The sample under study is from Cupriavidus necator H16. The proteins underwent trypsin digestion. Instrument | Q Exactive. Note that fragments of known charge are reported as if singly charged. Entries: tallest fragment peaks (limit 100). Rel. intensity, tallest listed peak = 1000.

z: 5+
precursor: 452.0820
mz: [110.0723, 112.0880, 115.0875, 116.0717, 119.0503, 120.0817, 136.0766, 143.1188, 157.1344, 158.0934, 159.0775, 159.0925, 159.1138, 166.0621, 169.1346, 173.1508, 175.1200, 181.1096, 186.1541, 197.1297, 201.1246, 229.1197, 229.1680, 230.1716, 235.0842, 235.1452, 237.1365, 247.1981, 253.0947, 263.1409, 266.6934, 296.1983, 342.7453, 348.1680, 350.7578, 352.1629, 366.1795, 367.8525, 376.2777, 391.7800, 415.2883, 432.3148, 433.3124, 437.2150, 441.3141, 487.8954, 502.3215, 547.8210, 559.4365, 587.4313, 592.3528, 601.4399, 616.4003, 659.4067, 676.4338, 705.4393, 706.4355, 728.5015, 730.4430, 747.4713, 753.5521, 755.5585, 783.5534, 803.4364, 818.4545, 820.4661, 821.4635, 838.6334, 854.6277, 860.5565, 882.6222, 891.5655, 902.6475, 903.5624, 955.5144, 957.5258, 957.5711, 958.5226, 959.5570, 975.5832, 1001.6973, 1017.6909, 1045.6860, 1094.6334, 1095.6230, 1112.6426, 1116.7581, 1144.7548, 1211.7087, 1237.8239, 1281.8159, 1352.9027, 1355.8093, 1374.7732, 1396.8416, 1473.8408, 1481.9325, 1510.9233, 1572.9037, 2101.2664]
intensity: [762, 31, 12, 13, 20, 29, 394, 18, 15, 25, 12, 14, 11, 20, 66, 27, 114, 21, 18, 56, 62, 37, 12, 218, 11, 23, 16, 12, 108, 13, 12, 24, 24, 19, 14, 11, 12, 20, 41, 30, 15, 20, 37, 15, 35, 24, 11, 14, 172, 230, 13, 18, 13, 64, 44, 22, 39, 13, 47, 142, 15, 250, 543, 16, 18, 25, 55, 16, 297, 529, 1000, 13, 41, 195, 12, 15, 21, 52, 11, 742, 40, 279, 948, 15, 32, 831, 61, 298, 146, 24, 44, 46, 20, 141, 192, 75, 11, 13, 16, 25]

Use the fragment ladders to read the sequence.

Precursor at m/z 452.0820 and 5+, hence neutral mass 2255.374 Da.

y ions in order from the C-terminus, measured from water plus a proton (19.018):
y1 175.1200: +156.1022 = R
y 676.4338: +501.3138 = a gap, not read here
y 747.4713: +71.0375 = A
y 860.5565: +113.0852 = L/I
y 975.5832: +115.0267 = D
y 1112.6426: +137.0594 = H
y 1211.7087: +99.0661 = V
y 1374.7732: +163.0645 = Y
y 1473.8408: +99.0676 = V
y 1572.9037: +99.0629 = V
Taking the last y ion from MH+ leaves 683.48 = a gap, perhaps K(+229.16) + P, after taking off the terminal +229.16

b ions, from the N-terminus, starting at a proton (1.007):
b1 587.4313: +586.4240 = K(+229.16) with the terminal +229.16
b3 783.5534: +196.1221 = a gap, perhaps P + V
b4 882.6222: +99.0688 = V
b5 1045.6860: +163.0638 = Y
b6 1144.7548: +99.0688 = V
b7 1281.8159: +137.0611 = H
b8 1396.8416: +115.0257 = D

The complement of y 1572.9037 lies 97.05 from b 587.4313: P

Combined: (+229.16)-K(+229.16)PVVYVHDLA<gap 501.3138>R. These steps give only the mass of each gap. Leu and Ile weigh the same, so both are written L.

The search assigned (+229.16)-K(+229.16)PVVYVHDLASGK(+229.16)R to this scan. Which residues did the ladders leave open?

501.3138: SGK(+229.16), 501.311 by calculation
Whole peptide: calculated 2255.372 Da, measured 2255.374.

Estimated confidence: 99%
Fragment matches: 110.07 H immonium; 112.09 R-NH3 immonium; 136.08 Y immonium; 158.09 y1-NH3; 159.08 int AS; 169.13 int PV-CO; 175.12 y1; 197.13 int PV; 201.12 int DL-CO; 229.12 int DL; 230.17 whole tag; 235.15 int VY-CO; 237.14 int VH; 253.09 int HD; 263.14 int VY; 266.69 y2²⁺; 296.20 int PVV; 342.75 b2²⁺; 352.16 int VHD; 366.18 int HDL; 415.29 int GK(+229.16); 437.22 int HDLA; 502.32 int SGK(+229.16); 547.82 y8-H2O²⁺; 559.44 a1; 587.43 b1; 659.41 y4-NH3; 676.43 y4; 730.44 y5-NH3; 747.47 y5; 755.56 a3; 783.55 b3; 854.63 a4; 860.56 y6; 882.62 b4; 957.57 y7-H2O; 975.58 y7; 1017.69 a5; 1045.69 b5; 1094.63 y8-H2O; 1095.62 y8-NH3; 1112.64 y8; 1116.76 a6; 1144.75 b6; 1211.71 y9; 1281.82 b7; 1374.77 y10; 1396.84 b8; 1473.84 y11; 1572.90 y12